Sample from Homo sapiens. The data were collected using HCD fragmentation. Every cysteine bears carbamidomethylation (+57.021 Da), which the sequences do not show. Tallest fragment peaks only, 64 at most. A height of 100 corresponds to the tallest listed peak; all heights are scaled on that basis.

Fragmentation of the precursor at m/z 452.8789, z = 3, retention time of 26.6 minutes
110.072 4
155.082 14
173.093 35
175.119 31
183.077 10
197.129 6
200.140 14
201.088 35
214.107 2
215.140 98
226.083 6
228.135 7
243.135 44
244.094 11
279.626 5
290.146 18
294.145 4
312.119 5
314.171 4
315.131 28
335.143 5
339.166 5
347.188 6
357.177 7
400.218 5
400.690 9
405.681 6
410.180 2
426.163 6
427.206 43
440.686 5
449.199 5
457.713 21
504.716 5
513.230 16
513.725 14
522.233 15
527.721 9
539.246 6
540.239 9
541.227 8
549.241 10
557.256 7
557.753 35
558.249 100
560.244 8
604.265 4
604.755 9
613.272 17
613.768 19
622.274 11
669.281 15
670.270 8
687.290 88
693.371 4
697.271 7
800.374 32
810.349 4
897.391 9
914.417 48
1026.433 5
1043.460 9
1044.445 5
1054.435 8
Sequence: LEAENLEMHDR, 99%
Modified residues: none
Elemental formula: C55H89N17O21S
Calculated monoisotopic mass: 1355.6140 Da
Protein match: Tuftelin (TUFT1, Q9NNX1)
Residues: 333-343
Precursor neutral mass: 1355.615 Da
Order taken from the database: none
Ions assigned: 110.072 [H immonium] | 173.093 [internal EA-CO] | 175.119 [y1] | 183.077 [internal EA-H2O] | 200.140 [internal NL-CO] | 201.088 [internal EA] | 214.107 [y3 2+] | 215.140 [a2] | 226.083 [internal EN-H2O] | 228.135 [internal NL] | 243.135 [b2] | 244.094 [internal EN] | 279.626 [y4 2+] | 290.146 [y2] | 314.171 [b3] | 315.131 [internal AEN] | 335.143 [y5-H2O 2+] | 339.166 [internal ENL-H2O] | 357.177 [internal ENL] | 400.690 [y6 2+] | 410.180 [y3-NH3] | 427.206 [y3] | 449.199 [y7-NH3 2+] | 457.713 [y7 2+] | 513.230 [y8-H2O 2+] | 513.725 [y8-NH3 2+] | 522.233 [y8 2+] | 539.246 [b5-H2O] | 540.239 [y4-H2O] | 549.241 [y9-NH3 2+] | 557.256 [b5] | 557.753 [y9 2+] | 558.249 [y4] | 613.272 [y10-H2O 2+] | 613.768 [y10-H2O 2+ isotope] | 622.274 [y10 2+] | 669.281 [y5-H2O] | 670.270 [y5-NH3] | 687.290 [y5] | 800.374 [y6] | 897.391 [y7-NH3] | 914.417 [y7] | 1026.433 [y8-NH3] | 1043.460 [y8]